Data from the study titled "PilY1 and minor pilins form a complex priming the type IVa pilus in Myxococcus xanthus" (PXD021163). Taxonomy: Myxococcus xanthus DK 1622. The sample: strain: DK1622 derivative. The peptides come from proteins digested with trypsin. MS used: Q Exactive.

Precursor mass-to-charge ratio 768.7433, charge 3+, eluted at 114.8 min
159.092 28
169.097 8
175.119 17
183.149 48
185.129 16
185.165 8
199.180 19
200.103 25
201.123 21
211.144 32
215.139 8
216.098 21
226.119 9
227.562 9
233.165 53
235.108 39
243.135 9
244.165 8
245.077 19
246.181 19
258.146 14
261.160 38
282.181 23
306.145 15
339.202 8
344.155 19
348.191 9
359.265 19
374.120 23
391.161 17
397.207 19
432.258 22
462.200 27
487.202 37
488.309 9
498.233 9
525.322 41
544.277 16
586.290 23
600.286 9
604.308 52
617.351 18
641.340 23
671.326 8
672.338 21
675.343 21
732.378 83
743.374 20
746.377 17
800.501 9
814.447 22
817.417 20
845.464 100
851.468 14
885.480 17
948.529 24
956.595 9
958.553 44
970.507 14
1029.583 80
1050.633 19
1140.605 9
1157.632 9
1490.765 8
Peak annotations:
845.46  y7
732.38  y6
1029.58  y9
233.17  a2
604.31  b6
183.15  internal PI-CO
958.55  y8
261.16  b2
487.20  internal IDEE
211.14  internal PI
462.20  internal AN[Deamidated]FQ
200.10  internal AQ
374.12  internal DEE
282.18  internal PIA
814.45  b8
672.34  internal PIAN[Deamidated]FQ
216.10  internal SGA
201.12  internal LS
397.21  internal PIAN[Deamidated]
246.18  y2
344.16  internal SGAQ
359.27  y3
245.08  internal DE
617.35  y5
391.16  internal N[Deamidated]FQ
885.48  b9
185.13  internal IA
544.28  internal PIAN[Deamidated]F
970.51  y18-NH3(2+)
258.15  internal LSG
348.19  b3
488.31  y4
226.12  internal QP
1157.63  y10
1140.61  y10-NH3
243.14  internal EL
215.14  internal EL-CO
1490.77  y13
339.20  internal QPI
Rank 1: FLSGAQPIAN[Deamidated]FQALIDEELVK
Probability correct: 95%
Mods: deamidation on N10 | Precursor mass error: +1.4 ppm | Explained intensity: 70% | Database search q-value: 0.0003 | Observed mass: 2303.208 Da